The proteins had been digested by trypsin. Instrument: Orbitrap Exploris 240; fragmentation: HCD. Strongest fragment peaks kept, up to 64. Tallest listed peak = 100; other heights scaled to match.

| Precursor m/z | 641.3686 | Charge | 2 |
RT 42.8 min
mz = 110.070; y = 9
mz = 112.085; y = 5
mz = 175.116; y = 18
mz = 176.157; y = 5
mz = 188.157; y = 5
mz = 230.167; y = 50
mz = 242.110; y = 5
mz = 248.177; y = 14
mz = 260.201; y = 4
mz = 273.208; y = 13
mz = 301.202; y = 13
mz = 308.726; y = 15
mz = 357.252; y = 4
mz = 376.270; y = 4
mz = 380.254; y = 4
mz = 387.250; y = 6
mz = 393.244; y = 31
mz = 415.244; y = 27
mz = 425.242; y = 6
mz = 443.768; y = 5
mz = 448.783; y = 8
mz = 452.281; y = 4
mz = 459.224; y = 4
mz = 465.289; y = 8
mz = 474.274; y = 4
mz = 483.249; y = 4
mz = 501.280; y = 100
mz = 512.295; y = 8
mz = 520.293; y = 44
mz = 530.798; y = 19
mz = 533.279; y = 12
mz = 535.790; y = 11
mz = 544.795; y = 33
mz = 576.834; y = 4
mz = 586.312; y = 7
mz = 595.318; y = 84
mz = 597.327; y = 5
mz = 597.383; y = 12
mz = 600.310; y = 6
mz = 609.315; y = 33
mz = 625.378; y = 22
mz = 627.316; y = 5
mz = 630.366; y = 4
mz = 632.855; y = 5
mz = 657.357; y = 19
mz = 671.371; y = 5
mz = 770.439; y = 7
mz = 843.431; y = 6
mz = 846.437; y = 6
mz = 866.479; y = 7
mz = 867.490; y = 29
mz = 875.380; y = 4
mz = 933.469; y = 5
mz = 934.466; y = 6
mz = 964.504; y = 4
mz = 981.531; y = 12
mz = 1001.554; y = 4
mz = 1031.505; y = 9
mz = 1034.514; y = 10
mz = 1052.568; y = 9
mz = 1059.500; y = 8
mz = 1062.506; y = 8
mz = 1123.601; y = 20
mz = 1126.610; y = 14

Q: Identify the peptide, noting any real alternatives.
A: (tmt)-ANPLPGSLQR
Confidence: very high, 99%
Runners-up: none close

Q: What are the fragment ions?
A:
tag ion 230.167
y8 867.490
b2 415.244
b4 625.378
y6 657.357
y1 175.116
b1 301.202
a1 273.208
y9 981.531
a4 597.383
b3 512.295
y7 770.439
b7 866.479
y8-H2O^2 425.242
a2 387.250
precursor-NH3^2 632.855
imm(R-NH3) 112.085
PGS internal 242.110
y9-NH3 964.504
PGSLQ internal 483.249

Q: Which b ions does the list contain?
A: b1, b2, b3, b4 and b7.

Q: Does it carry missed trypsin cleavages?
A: No, none.

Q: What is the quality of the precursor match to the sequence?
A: The m/z calculates to 641.3775, so the error is -13.8 ppm.

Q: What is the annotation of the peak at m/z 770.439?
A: The peak at m/z 770.439 is the ion y7, which here means the last 7 residues (LPGSLQR), charge 1+.